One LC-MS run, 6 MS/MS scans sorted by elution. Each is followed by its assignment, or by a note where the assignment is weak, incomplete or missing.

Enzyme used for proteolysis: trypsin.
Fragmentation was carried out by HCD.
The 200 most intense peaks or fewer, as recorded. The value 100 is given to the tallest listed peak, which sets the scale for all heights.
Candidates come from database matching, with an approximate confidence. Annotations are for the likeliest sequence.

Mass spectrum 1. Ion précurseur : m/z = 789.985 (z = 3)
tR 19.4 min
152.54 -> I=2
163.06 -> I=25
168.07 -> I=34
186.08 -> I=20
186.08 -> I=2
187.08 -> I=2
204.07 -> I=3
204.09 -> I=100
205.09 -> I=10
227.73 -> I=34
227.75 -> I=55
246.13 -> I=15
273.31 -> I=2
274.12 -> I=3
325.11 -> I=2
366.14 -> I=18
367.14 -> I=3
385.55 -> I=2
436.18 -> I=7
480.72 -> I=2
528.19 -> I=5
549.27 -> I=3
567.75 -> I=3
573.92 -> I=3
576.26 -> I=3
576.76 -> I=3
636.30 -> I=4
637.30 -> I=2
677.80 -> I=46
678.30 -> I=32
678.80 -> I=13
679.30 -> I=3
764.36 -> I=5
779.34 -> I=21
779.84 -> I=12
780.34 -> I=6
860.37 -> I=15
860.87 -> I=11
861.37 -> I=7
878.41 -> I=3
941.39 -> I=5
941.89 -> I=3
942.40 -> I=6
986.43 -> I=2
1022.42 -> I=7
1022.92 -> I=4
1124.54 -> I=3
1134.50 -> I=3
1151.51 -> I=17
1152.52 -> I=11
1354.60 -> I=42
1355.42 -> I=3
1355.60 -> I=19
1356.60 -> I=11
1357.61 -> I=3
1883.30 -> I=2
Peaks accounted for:
mz,ion
436.18,y3 +C(cam)EK
549.27,y4 +I
636.30,y5 +S
764.36,y6 +Q
878.41,y7 +N
274.12,b2 +C(cam)I
246.13,a2
168.07,HexNAc-2H2O oxonium
186.08,HexNAc-H2O oxonium
204.09,HexNAc oxonium
366.14,HexHexNAc oxonium
528.19,Hex2HexNAc oxonium
573.92,Y3(3+)
576.26,Y0(2+)
677.80,Y1(2+)
779.34,Y2(2+)
860.37,Y3(2+)
941.39,Y4(2+)
1022.42,Y5(2+)
1151.51,Y0
1354.60,Y1
187.08,HexNAc-H2O oxonium isotope
205.09,HexNAc oxonium isotope
367.14,HexHexNAc oxonium isotope
637.30,y5 isotope
678.30,Y1(2+) isotope
678.80,Y1(2+) 2nd isotope
679.30,Y1(2+) 3rd isotope
779.84,Y2(2+) isotope
780.34,Y2(2+) 2nd isotope
860.87,Y3(2+) isotope
861.37,Y3(2+) 2nd isotope
941.89,Y4(2+) isotope
942.40,Y4(2+) 2nd isotope
1022.92,Y5(2+) isotope
1152.52,Y0 isotope
1355.60,Y1 isotope
1356.60,Y1 2nd isotope
1357.61,Y1 3rd isotope
Best hit: C(cam)IN(HexNAc2Hex5)QSIC(cam)EK [probable, 90%]

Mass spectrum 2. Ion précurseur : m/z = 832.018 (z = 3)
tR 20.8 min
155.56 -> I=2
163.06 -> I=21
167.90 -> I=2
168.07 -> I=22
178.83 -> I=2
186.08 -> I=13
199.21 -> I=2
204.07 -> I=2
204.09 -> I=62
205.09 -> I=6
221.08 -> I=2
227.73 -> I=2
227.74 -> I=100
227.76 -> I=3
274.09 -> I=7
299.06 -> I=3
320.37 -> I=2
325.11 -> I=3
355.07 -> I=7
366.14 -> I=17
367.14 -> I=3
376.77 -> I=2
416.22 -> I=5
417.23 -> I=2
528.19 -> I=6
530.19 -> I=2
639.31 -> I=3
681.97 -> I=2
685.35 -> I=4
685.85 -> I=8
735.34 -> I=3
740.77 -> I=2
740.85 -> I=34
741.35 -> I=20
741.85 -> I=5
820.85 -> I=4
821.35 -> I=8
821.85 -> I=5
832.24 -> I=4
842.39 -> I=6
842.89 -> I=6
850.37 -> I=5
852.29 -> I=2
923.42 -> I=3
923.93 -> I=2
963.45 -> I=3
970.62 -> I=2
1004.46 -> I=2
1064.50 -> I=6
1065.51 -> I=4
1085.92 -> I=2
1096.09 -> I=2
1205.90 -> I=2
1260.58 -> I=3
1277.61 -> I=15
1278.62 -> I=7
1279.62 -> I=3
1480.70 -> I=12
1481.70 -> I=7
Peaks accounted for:
mz,ion
735.34,y7
850.37,y8 +D
963.45,y9 +L
1064.50,y10 +T
168.07,HexNAc-2H2O oxonium
186.08,HexNAc-H2O oxonium
204.09,HexNAc oxonium
366.14,HexHexNAc oxonium
528.19,Hex2HexNAc oxonium
639.31,Y0(2+)
740.85,Y1(2+)
842.39,Y2(2+)
923.42,Y3(2+)
1004.46,Y4(2+)
1277.61,Y0
1480.70,Y1
205.09,HexNAc oxonium isotope
367.14,HexHexNAc oxonium isotope
741.35,Y1(2+) isotope
741.85,Y1(2+) 2nd isotope
842.89,Y2(2+) isotope
923.93,Y3(2+) isotope
1065.51,y10 isotope
1278.62,Y0 isotope
1279.62,Y0 2nd isotope
1481.70,Y1 isotope
Best hit: N(HexNAc2Hex5)VTLDC(cam)AQGTAK [probable, 90%]

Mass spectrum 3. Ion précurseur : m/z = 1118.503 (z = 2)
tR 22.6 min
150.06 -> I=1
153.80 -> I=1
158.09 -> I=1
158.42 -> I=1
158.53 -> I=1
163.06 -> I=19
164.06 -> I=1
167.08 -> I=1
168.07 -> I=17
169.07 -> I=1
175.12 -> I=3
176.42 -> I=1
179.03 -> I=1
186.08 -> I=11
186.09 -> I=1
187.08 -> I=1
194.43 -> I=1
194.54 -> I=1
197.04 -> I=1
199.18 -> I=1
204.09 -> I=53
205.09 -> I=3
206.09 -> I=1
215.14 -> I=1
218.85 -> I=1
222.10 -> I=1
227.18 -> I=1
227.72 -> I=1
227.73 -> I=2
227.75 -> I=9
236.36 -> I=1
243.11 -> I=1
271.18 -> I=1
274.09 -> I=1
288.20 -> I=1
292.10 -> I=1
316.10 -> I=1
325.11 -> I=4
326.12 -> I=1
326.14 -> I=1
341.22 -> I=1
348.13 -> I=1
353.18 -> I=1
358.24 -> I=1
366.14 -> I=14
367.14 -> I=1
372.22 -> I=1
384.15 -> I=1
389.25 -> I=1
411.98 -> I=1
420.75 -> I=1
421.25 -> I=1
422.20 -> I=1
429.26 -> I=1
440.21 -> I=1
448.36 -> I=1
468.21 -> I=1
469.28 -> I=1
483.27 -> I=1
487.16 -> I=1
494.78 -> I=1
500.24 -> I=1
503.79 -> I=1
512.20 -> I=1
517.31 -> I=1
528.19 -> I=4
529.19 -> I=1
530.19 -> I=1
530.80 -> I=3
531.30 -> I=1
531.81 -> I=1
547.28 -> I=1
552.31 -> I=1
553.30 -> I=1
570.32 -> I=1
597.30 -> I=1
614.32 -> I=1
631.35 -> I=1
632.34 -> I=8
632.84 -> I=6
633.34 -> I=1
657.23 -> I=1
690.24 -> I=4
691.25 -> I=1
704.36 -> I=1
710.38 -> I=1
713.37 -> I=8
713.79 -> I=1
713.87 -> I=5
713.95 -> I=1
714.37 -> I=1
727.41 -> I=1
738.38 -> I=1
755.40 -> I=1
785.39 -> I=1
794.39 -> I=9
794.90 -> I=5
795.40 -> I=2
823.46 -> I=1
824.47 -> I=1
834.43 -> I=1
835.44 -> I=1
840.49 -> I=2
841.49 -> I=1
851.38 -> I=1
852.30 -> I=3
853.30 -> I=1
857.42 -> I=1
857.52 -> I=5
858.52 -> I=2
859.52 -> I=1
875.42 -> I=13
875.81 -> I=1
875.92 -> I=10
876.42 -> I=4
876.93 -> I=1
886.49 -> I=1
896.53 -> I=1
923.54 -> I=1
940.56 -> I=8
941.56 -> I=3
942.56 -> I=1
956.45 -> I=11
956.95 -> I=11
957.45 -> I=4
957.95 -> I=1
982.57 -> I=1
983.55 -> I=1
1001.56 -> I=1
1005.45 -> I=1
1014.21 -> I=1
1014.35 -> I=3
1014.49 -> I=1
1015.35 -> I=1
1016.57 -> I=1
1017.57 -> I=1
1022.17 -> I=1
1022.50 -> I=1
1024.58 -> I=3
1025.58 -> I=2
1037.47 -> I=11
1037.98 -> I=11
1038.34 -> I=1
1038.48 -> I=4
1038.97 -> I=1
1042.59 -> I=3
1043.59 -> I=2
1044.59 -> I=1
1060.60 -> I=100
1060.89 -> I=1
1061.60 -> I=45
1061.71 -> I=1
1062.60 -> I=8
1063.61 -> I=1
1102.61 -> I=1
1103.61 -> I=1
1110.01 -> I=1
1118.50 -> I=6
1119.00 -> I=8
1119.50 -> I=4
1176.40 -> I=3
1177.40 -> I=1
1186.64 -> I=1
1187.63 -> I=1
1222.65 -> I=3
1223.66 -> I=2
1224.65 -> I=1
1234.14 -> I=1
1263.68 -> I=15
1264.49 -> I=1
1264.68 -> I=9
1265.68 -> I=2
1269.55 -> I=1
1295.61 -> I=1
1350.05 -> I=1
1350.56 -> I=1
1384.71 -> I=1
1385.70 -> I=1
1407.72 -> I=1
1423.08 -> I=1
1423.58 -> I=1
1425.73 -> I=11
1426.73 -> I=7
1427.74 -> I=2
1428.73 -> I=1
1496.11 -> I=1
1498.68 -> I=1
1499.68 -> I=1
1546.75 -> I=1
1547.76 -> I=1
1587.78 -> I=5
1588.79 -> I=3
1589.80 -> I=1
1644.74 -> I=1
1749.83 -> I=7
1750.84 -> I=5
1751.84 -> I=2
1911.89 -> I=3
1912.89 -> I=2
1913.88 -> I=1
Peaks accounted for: nothing assigned
Best hit: no confident match

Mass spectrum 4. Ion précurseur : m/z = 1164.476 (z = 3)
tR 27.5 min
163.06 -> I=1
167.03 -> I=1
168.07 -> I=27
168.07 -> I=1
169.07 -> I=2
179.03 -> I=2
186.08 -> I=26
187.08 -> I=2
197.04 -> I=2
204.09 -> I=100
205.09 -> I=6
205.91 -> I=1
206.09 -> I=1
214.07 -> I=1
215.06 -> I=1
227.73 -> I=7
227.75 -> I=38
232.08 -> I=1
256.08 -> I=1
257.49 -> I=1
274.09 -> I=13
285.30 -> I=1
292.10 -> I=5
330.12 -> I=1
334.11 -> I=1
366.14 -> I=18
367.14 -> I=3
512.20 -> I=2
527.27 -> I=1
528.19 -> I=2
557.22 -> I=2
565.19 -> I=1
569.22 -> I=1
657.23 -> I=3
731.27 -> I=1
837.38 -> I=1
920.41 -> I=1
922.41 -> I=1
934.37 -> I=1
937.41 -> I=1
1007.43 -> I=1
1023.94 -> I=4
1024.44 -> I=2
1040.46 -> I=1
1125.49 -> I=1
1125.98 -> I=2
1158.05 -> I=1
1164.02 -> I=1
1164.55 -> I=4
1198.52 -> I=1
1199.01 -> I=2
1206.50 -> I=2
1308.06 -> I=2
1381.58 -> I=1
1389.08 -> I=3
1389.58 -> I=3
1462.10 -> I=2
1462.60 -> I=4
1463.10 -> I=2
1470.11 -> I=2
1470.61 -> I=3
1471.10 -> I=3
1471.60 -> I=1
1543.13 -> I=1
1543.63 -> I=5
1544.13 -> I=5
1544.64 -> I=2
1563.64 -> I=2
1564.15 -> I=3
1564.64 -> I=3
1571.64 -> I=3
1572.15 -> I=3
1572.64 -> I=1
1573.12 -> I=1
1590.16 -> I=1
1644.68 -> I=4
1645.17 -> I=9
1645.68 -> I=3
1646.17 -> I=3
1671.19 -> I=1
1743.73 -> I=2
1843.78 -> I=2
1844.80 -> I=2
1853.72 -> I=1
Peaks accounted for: nothing assigned
Best hit: unassigned

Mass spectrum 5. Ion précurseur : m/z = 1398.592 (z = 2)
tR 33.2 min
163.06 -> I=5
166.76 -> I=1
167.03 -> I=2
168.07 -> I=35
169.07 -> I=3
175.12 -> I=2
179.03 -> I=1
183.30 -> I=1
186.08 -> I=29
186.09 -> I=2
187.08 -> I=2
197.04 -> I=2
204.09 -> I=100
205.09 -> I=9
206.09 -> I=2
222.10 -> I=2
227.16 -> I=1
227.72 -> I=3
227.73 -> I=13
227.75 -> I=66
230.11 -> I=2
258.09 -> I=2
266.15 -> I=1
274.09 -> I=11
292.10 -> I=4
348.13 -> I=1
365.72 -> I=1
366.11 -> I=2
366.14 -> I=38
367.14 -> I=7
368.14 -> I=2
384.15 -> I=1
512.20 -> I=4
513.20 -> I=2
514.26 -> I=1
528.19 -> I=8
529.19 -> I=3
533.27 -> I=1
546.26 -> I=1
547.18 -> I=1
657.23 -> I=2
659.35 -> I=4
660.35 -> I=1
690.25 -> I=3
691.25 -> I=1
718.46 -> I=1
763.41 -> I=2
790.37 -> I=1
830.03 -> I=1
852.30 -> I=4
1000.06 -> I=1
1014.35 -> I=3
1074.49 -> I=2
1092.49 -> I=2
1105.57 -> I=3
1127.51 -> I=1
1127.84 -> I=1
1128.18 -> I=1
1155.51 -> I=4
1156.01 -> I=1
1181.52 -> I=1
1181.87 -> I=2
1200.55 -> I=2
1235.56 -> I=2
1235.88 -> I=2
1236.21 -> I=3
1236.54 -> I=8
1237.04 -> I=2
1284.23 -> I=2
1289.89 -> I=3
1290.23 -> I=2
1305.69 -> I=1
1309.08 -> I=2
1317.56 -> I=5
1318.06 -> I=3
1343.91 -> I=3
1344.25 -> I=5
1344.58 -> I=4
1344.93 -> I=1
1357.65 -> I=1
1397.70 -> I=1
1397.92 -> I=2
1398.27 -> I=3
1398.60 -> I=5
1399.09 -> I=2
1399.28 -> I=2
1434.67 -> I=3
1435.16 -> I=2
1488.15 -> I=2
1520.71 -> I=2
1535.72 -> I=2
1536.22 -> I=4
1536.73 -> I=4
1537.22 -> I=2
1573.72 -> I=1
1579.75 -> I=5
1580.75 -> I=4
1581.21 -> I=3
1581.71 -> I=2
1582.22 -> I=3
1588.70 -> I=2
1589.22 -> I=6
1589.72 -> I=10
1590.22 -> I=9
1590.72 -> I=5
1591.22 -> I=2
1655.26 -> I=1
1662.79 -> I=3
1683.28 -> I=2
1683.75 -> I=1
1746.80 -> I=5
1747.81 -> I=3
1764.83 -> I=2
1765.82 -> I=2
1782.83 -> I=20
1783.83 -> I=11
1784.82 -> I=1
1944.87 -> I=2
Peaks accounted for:
mz,ion
175.12,y1 +R
546.26,y4 +NQE
659.35,y5 +I
1105.57,y9
1305.69,y11 +SI
168.07,HexNAc-2H2O oxonium
186.08,HexNAc-H2O oxonium
204.09,HexNAc oxonium
366.14,HexHexNAc oxonium
528.19,Hex2HexNAc oxonium
790.37,Y0(2+)
1074.49,Y3(2+)
1155.51,Y4(2+)
1236.54,Y5(2+)
1579.75,Y0
1782.83,Y1
169.07,HexNAc-2H2O oxonium isotope
187.08,HexNAc-H2O oxonium isotope
205.09,HexNAc oxonium isotope
206.09,HexNAc oxonium 2nd isotope
367.14,HexHexNAc oxonium isotope
368.14,HexHexNAc oxonium 2nd isotope
529.19,Hex2HexNAc oxonium isotope
660.35,y5 isotope
1156.01,Y4(2+) isotope
1237.04,Y5(2+) isotope
1580.75,Y0 isotope
1783.83,Y1 isotope
1784.82,Y1 2nd isotope
Best hit: NC(cam)SIFLADINQER, glycosylated (about 1216 Da of glycan, composition uncertain) [probable, 90%]

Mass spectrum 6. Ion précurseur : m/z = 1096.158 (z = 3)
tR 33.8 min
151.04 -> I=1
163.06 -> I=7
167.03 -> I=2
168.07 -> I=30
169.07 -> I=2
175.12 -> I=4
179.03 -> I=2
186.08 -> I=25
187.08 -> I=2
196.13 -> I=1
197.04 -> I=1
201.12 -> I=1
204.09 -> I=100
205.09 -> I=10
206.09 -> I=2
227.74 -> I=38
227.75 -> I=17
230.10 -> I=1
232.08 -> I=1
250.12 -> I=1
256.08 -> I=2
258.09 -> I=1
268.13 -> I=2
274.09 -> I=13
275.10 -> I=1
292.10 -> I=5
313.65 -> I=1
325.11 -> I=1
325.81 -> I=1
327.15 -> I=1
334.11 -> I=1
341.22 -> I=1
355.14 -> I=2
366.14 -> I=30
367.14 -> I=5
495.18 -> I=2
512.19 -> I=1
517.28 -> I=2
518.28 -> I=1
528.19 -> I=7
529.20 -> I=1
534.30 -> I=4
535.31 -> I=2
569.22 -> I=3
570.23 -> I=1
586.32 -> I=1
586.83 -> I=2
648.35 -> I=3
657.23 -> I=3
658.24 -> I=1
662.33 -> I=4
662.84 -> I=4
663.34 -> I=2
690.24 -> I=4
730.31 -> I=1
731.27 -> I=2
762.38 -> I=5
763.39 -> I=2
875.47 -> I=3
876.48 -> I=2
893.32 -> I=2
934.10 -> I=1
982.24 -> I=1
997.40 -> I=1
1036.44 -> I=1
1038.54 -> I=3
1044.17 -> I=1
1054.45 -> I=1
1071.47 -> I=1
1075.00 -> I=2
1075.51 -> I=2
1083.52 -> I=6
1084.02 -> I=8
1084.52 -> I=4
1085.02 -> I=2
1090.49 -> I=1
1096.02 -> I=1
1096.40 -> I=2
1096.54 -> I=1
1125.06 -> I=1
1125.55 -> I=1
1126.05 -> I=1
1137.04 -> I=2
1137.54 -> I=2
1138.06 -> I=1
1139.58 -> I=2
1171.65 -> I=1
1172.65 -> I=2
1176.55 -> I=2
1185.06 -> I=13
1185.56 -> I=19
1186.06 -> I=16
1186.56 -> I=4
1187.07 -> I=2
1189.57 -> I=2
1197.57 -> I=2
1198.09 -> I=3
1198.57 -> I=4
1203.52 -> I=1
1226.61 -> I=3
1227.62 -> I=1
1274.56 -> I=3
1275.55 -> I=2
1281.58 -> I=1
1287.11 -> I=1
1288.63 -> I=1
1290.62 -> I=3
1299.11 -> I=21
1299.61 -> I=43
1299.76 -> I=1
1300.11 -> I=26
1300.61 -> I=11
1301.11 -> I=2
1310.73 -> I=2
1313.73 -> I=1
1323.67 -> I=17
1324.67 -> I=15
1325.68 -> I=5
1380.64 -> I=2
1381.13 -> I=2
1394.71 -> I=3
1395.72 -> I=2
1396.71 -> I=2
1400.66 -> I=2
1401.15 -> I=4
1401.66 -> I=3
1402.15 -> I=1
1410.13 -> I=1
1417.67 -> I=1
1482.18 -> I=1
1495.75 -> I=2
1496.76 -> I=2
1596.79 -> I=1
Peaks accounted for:
mz,ion
175.12,y1 +R
534.30,y4 +PYV
648.35,y5 +N
762.38,y6 +N
875.47,y7 +L
1038.54,y8 +Y
1139.58,y9 +T
1226.61,y10 +S
1323.67,y11 +P
662.33,y11(2+)
1394.71,y12 +A
1495.75,y13 +T
1596.79,y14 +T
1083.52,y19(2+)
1071.47,b10
517.28,y4-NH3
1075.00,y19-NH3(2+)
1054.45,b10-NH3
168.07,HexNAc-2H2O oxonium
186.08,HexNAc-H2O oxonium
204.09,HexNAc oxonium
366.14,HexHexNAc oxonium
528.19,Hex2HexNAc oxonium
934.10,Y2(3+)
1197.57,Y0(2+)
1299.11,Y1(2+)
1400.66,Y2(2+)
230.10,internal PC(cam)-CO
258.09,internal PC(cam)
355.14,internal PPC(cam)
169.07,HexNAc-2H2O oxonium isotope
187.08,HexNAc-H2O oxonium isotope
205.09,HexNAc oxonium isotope
206.09,HexNAc oxonium 2nd isotope
367.14,HexHexNAc oxonium isotope
518.28,y4-NH3 isotope
529.20,Hex2HexNAc oxonium isotope
535.31,y4 isotope
662.84,y11(2+) isotope
663.34,y11(2+) 2nd isotope
763.39,y6 isotope
876.48,y7 isotope
1075.51,y19-NH3(2+) isotope
1084.02,y19(2+) isotope
1084.52,y19(2+) 2nd isotope
1085.02,y19(2+) 3rd isotope
1227.62,y10 isotope
1299.61,Y1(2+) isotope
1300.11,Y1(2+) 2nd isotope
1300.61,Y1(2+) 3rd isotope
1324.67,y11 isotope
1325.68,y11 2nd isotope
1395.72,y12 isotope
1396.71,y12 2nd isotope
1401.15,Y2(2+) isotope
1401.66,Y2(2+) 2nd isotope
1402.15,Y2(2+) 3rd isotope
1496.76,y13 isotope
Best hit: LDPPC(cam)TNTTAPSTYLNNPYVR, glycosylated (about 892 Da of glycan, composition uncertain) [probable, 90%]